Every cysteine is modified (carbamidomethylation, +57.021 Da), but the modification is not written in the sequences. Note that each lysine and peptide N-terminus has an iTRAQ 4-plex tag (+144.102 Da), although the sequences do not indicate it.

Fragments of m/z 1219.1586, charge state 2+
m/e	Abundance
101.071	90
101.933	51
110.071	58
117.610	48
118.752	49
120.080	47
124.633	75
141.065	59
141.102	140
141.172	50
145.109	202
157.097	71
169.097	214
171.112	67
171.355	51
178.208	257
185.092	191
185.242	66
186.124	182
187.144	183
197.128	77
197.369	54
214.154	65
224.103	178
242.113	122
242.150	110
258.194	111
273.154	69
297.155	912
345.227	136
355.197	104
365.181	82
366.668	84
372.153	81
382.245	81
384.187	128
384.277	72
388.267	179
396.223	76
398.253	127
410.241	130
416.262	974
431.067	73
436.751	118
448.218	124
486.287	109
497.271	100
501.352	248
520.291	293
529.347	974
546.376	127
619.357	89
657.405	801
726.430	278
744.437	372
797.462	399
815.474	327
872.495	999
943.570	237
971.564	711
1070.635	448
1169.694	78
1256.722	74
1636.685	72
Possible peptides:
1) ISALQSAGVVVSMSPAQLGTTIY, probability 99%
Bond coverage: 12 of 22
Neutral mass: 2436.303 Da
Peptide ends: one end was not made by the enzyme
Annotation: 258.194 -> b1; 345.227 -> b2; 416.262 -> b3; 529.347 -> b4; 657.405 -> b5; 744.437 -> b6; 815.474 -> b7; 872.495 -> b8; 971.564 -> b9; 1070.635 -> b10; 1169.694 -> b11; 1256.722 -> b12; 398.253 -> b3-H2O; 726.430 -> b6-H2O; 797.462 -> b7-H2O; 388.267 -> a3; 501.352 -> a4; 943.570 -> a9; 141.102 -> int PA-CO; 157.097 -> int GV; 169.097 -> int PA; 171.112 -> int LG; 185.092 -> int SP; 214.154 -> int LQ-CO; 242.150 -> int LQ; 297.155 -> int PAQ; 384.187 -> int SPAQ; 410.241 -> int PAQL; 101.071 -> imm. Q; 145.109 -> tag ion

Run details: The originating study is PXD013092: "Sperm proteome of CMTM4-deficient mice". The sample originates from Mus musculus. Sample details: material: sperm; itraq mix: Cmtm4 knockout and wild type. enzyme=trypsin. Run on Q Exactive.